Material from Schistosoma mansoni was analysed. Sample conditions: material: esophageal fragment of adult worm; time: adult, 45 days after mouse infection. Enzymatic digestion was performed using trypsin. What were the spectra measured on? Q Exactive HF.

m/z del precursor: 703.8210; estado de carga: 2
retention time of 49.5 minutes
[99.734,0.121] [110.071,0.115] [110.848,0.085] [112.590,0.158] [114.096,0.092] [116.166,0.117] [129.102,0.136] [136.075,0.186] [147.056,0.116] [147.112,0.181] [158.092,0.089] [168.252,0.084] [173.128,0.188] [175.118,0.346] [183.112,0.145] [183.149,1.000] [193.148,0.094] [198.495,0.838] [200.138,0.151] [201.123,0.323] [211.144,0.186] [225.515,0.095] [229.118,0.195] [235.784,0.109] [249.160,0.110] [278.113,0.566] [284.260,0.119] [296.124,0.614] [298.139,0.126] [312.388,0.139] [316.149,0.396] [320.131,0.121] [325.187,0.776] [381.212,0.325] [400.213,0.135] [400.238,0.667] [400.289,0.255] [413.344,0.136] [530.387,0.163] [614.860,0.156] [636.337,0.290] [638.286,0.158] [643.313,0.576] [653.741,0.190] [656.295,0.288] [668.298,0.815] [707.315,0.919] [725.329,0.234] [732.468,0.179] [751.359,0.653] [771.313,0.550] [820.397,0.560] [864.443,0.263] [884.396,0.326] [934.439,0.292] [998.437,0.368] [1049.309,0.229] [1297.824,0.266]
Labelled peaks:
158.092,y1-NH3+
175.118,y1+
278.113,b3-H2O+
296.124,b3+
636.337,b6+
707.315,y6-CH4SO+
771.313,y6+
820.397,y7-CH4SO+
884.396,y7+
934.439,y8-CH4SO+
998.437,y8+
Likeliest peptide: [-17.0265]-QSPINLNTM[+15.9949]SM[+15.9949]R [0.90]
Modified residues: cyclisation to pyroglutamate on the N-terminus, oxidation on M9 and oxidation on M11
Precursor mass error: -3.9 ppm
Matched intensity: 29%
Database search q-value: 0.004
Source protein: carbonic anhydrase (G4VP62)
Residues: 26-37
Species: Schistosoma mansoni
Order taken from the database: Q1-P3, N7-M11